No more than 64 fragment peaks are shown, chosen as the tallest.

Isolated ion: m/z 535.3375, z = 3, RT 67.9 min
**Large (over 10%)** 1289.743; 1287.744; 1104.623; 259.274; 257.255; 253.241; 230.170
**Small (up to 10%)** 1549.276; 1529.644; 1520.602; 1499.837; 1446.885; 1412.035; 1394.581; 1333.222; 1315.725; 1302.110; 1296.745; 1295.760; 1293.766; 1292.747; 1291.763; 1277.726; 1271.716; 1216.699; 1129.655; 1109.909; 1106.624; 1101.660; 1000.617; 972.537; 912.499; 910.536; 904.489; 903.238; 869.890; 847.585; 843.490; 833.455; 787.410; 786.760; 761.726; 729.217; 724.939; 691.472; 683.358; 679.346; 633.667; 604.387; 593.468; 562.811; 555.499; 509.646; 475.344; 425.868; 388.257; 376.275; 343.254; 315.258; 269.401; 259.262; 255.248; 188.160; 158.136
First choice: (tmt)-IK(tmt)AGGDEVK(tmt) - probable, 90%
PTMs: a TMT 6/10/11-plex tag on the N-terminus, a TMT 6/10/11-plex tag on K2 and a TMT 6/10/11-plex tag on K9
Elemental formula: C63[13C]12H129N14[15N]3O20
Explained intensity: 16%
Bond coverage: 6 of 8
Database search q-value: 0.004
From protein: Na(+)/H(+) exchange regulatory cofactor NHE-RF1 (MGAL_10B090183, A0A8B6EU84)
Protein positions: 79-87
Observed mass: 1602.991 Da
Residues whose order the peaks leave open: G4-D6
Labelled peaks: y1 +K(tmt) (376.275); y2 +V (475.344); y3 +E (604.387); y6 +GGD (833.455); y7 +A (904.489); b1 +(tmt)-I (343.254); b6 (1000.617); b7 +E (1129.655); a1 (315.258); a7 (1101.660); tag ion (230.170)

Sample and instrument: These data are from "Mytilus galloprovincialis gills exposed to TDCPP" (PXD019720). Sample origin: Mytilus galloprovincialis. Experimental condition: run type: fraction series; material: gills; mixed conditions: control, solvent control (acetone) and TDCPP 10 µg/L at 7 and 28 days; extract: high pH reversed-phase peptide fraction; fraction: fraction 5. The enzyme used for digestion was trypsin. MS instrument: LTQ Orbitrap Elite.